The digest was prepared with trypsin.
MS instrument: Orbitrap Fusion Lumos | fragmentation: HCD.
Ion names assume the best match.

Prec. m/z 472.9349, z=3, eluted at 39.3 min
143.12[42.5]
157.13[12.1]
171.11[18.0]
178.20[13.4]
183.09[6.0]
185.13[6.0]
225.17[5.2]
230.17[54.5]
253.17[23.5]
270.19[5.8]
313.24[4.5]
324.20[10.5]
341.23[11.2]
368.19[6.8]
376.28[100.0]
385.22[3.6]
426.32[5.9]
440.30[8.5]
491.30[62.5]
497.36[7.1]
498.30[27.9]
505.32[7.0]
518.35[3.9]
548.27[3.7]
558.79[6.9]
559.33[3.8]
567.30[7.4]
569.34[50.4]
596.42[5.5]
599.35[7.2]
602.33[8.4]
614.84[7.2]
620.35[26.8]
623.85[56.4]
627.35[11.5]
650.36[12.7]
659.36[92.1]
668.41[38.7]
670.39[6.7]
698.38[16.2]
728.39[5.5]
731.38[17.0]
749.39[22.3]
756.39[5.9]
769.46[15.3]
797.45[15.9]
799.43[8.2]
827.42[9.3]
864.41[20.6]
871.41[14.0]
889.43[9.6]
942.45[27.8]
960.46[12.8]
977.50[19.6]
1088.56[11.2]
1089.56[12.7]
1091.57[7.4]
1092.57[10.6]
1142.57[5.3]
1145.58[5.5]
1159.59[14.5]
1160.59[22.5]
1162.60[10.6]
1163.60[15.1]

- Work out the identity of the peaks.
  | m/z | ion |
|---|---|
| 376.28 | y1 |
| 491.30 | y2 |
| 620.35 | y3 |
| 749.39 | y4 |
| 864.41 | y5 |
| 977.50 | y6 |
| 567.30 | y7^2 |
| 623.85 | y8^2 |
| 659.36 | y9^2 |
| 171.11 | b2 |
| 440.30 | b4 |
| 668.41 | b6 |
| 797.45 | b7 |
| 602.33 | y3-H2O |
| 731.38 | y4-H2O |
| 558.79 | y7-NH3^2 |
| 614.84 | y8-H2O^2 |
| 650.36 | y9-H2O^2 |
| 143.12 | a2 |
| 769.46 | a7 |
| 157.13 | int. AL-CO |
| 185.13 | int. AL |
| 270.19 | int. LR |
| 341.23 | int. ALR |
| 385.22 | int. RLD |
| 498.30 | int. LRLD |
| 230.17 | intact tag |

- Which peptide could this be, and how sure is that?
  VALRLDEEDK[TMT6plex]
Certainty: 0.99